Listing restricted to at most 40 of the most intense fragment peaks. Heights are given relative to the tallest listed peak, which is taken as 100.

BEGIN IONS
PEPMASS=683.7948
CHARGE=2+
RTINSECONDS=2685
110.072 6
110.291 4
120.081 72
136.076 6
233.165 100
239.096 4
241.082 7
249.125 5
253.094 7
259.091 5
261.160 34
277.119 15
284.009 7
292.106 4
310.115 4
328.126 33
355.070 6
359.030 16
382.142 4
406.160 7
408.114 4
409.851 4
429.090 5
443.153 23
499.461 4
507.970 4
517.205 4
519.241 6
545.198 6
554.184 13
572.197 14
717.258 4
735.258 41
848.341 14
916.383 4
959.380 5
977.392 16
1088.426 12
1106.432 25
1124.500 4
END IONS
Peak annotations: 110.072 immonium H, 120.081 immonium F, 136.076 immonium Y, 233.165 a(2), 241.082 internal-EE-H2O, 249.125 internal-FE-CO, 253.094 internal-DH, 259.091 internal-EE, 261.160 b(2), 277.119 internal-FE, 310.115 y(3)-H2O, 328.126 y(3), 406.160 internal-FEE, 443.153 y(4), 519.241 b(4), 545.198 internal-YEDH, 554.184 y(5)-H2O, 572.197 y(5), 717.258 y(6)-H2O, 735.258 y(6), 848.341 y(7), 959.380 y(8)-H2O, 977.392 y(8), 1088.426 y(9)-H2O, 1106.432 y(9)
Possible peptides:
1. LFEELYEDHGD, 99%
Modified residues: none
Protein: Polyphosphoinositide phosphatase (FIG4, Q92562)
Position in protein: 529-539
Organism: Homo sapiens

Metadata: Taxon: Homo sapiens. Tandem mass spectra were obtained by HCD.